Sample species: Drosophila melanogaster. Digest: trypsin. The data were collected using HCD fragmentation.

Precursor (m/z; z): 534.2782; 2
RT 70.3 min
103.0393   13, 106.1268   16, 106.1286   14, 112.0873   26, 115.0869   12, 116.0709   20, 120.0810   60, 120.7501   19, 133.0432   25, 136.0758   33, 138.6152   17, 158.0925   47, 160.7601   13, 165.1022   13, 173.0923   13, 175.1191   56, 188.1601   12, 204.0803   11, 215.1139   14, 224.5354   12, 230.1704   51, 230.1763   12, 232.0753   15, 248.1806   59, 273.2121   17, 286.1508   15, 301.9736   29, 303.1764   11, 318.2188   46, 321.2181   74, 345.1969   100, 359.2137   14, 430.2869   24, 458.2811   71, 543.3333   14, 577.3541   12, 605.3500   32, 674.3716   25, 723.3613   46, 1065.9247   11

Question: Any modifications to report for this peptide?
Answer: Yes, the following: a TMT 6/10/11-plex tag on the N-terminus and carbamidomethylation on C4.

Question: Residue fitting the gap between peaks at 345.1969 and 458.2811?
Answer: The distance between the peaks is 113.0842, which fits the residue mass of leucine or isoleucine (L/I), 113.0841.

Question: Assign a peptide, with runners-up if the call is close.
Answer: [TMT6plex]-DIFC[Carbamidomethyl]AGR
Estimated confidence: very high

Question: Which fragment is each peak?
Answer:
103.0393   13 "?", 106.1268   16 "?", 106.1286   14 "?", 112.0873   26 "immonium R-NH3", 115.0869   12 "?", 116.0709   20 "?", 120.0810   60 "immonium F", 120.7501   19 "?", 133.0432   25 "immonium C(cam)", 136.0758   33 "?", 138.6152   17 "?", 158.0925   47 "y1-NH3", 160.7601   13 "?", 165.1022   13 "?", 173.0923   13 "?", 175.1191   56 "y1", 188.1601   12 "?", 204.0803   11 "int C[Carbamidomethyl]A-CO", 215.1139   14 "y2-NH3", 224.5354   12 "?", 230.1704   51 "intact tag", 230.1763   12 "?", 232.0753   15 "int C[Carbamidomethyl]A", 248.1806   59 "?", 273.2121   17 "?", 286.1508   15 "y3-NH3", 301.9736   29 "?", 303.1764   11 "y3", 318.2188   46 "?", 321.2181   74 "?", 345.1969   100 "b1", 359.2137   14 "?", 430.2869   24 "a2", 458.2811   71 "b2", 543.3333   14 "?", 577.3541   12 "a3", 605.3500   32 "b3", 674.3716   25 "?", 723.3613   46 "y6", 1065.9247   11 "?"

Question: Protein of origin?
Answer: T-complex protein 1 subunit eta (CCT7, Q9VHL2), residues 306 to 312.

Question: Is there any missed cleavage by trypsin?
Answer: Zero missed sites.